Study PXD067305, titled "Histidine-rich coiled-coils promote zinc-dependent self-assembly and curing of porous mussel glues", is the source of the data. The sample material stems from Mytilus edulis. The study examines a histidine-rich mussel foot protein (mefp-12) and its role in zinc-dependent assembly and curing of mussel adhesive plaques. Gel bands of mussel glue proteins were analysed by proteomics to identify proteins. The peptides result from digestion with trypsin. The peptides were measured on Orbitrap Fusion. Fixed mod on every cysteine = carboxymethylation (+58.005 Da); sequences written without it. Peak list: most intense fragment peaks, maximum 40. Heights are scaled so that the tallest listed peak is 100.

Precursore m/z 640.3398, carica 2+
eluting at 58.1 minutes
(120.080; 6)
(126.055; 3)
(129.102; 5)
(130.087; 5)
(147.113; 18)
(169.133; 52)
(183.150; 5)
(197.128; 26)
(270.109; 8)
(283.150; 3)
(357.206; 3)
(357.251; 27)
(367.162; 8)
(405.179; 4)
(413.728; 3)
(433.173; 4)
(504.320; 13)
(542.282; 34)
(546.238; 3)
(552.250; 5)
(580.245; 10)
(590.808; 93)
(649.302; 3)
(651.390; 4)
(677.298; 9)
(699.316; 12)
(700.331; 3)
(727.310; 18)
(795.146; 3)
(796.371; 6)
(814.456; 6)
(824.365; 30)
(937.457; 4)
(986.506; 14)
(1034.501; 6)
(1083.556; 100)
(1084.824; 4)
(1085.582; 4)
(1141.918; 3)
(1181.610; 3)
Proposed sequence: VPPGDYFFPIK (0.99)
Modifications: none
Formula: C65H90N12O15
Precursor error: +0.1 ppm
Intensity explained: 81%
Cleavages seen: 8 of 10
Precursor neutral mass: 1278.665 Da
Annotation:
1083.556 y9
590.808 y10(2+)
169.133 a2
542.282 y9(2+)
357.251 y3
197.128 b2
727.310 int(PGDYFF)
147.113 y1
986.506 y8
504.320 y4
580.245 int(PGDYF)
677.298 int(PPGDYF)
270.109 int(PGD)
367.162 int(PPGD)
814.456 y6
120.080 immonium F
129.102 y1-18
130.087 y1-17
433.173 int(PGDY)
651.390 y5